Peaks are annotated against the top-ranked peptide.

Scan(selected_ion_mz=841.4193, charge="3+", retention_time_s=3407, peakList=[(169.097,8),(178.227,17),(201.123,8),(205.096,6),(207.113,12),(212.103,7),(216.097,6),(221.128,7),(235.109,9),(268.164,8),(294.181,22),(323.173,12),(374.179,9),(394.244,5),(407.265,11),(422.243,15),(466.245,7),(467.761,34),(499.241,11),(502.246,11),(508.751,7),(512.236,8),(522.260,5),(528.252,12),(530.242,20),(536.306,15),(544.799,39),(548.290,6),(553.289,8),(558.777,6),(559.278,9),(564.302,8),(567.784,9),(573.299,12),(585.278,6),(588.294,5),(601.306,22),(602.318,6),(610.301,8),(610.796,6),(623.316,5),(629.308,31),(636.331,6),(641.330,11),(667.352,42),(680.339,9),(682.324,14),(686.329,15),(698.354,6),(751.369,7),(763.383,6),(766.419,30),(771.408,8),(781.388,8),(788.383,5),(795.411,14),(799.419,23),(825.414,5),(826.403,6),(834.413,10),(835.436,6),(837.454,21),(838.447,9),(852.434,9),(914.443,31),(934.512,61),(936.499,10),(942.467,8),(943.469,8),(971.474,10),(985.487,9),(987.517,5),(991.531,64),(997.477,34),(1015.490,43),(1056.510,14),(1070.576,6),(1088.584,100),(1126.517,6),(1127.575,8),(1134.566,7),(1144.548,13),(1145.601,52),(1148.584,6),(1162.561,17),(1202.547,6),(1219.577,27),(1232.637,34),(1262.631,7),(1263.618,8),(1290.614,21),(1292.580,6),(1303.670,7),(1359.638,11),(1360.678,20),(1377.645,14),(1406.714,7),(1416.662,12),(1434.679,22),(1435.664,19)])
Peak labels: none
First choice: no confident match
Observed mass: 2521.236 Da

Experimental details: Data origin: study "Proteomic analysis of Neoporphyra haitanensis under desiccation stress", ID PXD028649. Organism: Pyropia haitanensis. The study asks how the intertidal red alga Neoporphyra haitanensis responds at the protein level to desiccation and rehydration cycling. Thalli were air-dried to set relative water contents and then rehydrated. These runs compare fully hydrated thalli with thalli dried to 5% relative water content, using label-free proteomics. Sample details: material: thalli; treatment: hydrated (control). Proteolysis was carried out with trypsin. How were the spectra acquired? On Orbitrap Fusion Lumos, using HCD.